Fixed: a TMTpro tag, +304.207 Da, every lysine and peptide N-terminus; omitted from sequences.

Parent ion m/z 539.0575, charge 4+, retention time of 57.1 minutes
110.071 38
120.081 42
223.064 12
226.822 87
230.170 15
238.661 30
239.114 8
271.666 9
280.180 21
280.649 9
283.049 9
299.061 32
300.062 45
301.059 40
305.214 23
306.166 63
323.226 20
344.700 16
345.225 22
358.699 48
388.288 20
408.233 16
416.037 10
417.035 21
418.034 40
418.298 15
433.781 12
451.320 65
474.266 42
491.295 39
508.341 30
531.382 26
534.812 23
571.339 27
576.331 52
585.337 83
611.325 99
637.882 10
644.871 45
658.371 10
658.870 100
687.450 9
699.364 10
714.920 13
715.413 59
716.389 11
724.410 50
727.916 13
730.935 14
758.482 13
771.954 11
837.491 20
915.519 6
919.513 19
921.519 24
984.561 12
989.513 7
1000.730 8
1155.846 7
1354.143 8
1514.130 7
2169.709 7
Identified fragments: 345.225 = y3, 474.266 = y4, 611.325 = y5, 306.166 = y5++, 724.410 = y6, 837.491 = y7, 984.561 = y8, 433.781 = b2++, 491.295 = b3++, 534.812 = b4++, 585.337 = b5++, 658.870 = b6++, 715.413 = b7++, 771.954 = b8++, 576.331 = b5-H2O++, 110.071 = imm H, 120.081 = imm F, 305.214 = tag ion
Matches:
#1 EKDSTFIIHEAVR (fairly high, 90%)
Modified residues: only the fixed ones; Molecular formula: C84[13C]14H159N21[15N]4O28; Calculated mass: 2152.2137 Da; Precursor mass error: -6.0 ppm; Matched intensity: 46%; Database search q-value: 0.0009; Protein match: Large ribosomal subunit protein uL13 (rplM, Q6MQH5); Position in protein: 94-106

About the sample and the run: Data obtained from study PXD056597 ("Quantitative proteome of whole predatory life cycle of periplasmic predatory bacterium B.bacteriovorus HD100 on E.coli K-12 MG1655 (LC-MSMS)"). The biological material was derived from Bdellovibrio bacteriovorus HD100. Cleavage enzyme: trypsin. Which instrument? Orbitrap Fusion Lumos.